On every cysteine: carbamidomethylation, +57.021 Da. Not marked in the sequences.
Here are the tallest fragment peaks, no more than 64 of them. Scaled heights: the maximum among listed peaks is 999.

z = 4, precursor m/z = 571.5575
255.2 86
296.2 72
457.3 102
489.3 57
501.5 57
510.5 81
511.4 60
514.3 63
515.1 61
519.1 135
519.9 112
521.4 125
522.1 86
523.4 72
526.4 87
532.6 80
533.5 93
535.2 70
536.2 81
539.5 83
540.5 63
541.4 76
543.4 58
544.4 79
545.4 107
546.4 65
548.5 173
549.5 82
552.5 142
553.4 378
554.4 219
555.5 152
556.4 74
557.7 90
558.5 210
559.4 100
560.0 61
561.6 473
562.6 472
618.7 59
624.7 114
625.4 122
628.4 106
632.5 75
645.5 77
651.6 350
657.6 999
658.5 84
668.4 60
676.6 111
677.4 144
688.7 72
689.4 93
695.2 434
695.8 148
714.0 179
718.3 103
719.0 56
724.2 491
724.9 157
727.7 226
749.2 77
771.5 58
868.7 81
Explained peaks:
mz,ion
457.3,y4
645.5,y6 +ST
519.1,y10^2
632.5,y12^2 +II
714.0,y13^2 +Y
868.7,y16^2 +HTA
657.6,y18^3 +PH
695.2,y19^3 +L
724.2,y20^3 +S
548.5,b5
771.5,y8-H2O
296.2,b3-H2O
558.5,y5 or b10-H2O^2
549.5,b5 iso1
Call: LSLPHHTAYIIFTSGSTGRPK
Match confidence: secure
Chemical formula: C104H163N29O29; Matched intensity: 34%; Cleavages seen: 9 of 20; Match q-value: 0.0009; Observed mass: 2282.201 Da; Stretches of unproven order: P4-H5, H6-A8, F12-G15, S16-T17, G18-K21

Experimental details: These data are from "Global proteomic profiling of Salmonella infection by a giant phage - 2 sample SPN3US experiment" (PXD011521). The digesting enzyme was trypsin. The mass spectrometer was LTQ Orbitrap Velos. Expect fragment mass errors of up to 0.5 m/z.